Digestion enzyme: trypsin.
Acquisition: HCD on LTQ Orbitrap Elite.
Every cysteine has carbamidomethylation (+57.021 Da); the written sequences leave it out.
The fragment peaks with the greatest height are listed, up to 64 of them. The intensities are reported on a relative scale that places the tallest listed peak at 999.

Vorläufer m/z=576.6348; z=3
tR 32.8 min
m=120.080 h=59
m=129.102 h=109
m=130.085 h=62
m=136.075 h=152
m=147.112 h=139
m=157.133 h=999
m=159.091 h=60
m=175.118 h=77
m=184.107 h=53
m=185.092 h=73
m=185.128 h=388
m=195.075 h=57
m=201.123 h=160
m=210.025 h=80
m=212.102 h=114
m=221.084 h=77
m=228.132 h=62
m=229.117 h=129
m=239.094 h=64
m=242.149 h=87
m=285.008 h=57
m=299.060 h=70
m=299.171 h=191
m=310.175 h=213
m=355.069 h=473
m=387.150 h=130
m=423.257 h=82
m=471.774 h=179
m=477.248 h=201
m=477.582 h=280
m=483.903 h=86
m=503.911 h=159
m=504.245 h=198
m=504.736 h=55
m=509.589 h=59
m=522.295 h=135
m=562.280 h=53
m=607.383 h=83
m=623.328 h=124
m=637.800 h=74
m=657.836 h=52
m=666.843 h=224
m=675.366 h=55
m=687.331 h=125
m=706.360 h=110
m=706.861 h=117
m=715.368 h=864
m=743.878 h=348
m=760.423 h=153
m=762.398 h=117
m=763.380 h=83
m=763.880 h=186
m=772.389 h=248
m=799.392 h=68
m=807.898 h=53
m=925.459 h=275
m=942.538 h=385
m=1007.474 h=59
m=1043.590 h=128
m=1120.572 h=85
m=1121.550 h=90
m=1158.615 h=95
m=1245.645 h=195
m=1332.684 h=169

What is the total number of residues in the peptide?
The peptide is 16 residues long.

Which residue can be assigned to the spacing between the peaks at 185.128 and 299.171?
The gap equals 114.043 and corresponds to asparagine (N), which has a residue mass of 114.043.

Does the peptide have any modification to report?
Negative.

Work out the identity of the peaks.
| m/z | ion |
|---|---|
| 147.112 | y1 +K |
| 310.175 | y2 +Y |
| 423.257 | y3 +L |
| 607.383 | y5 +AL |
| 942.538 | y8 +PTH |
| 471.774 | y8 2+ |
| 1043.590 | y9 +T |
| 522.295 | y9 2+ |
| 1158.615 | y10 +D |
| 1245.645 | y11 +S |
| 623.328 | y11 2+ |
| 1332.684 | y12 +S |
| 666.843 | y12 2+ |
| 715.368 | y13 2+ +P |
| 477.248 | y13 3+ |
| 772.389 | y14 2+ +N |
| 185.128 | b2 +AI |
| 299.171 | b3 +N |
| 129.102 | y1-H2O |
| 130.085 | y1-NH3 |
| 657.836 | y12-H2O 2+ |
| 706.360 | y13-H2O 2+ |
| 706.861 | y13-NH3 2+ |
| 763.380 | y14-H2O 2+ |
| 763.880 | y14-NH3 2+ |
| 157.133 | a2 |
| 184.107 | int. NP-CO |
| 185.092 | int. PS |
| 212.102 | int. NP |
| 228.132 | int. IN |
| 387.150 | int. PSSD |
| 136.075 | imm Y |
| 477.582 | y13 3+ isotope |

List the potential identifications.
AINPSSDTPTHALLYK, very strong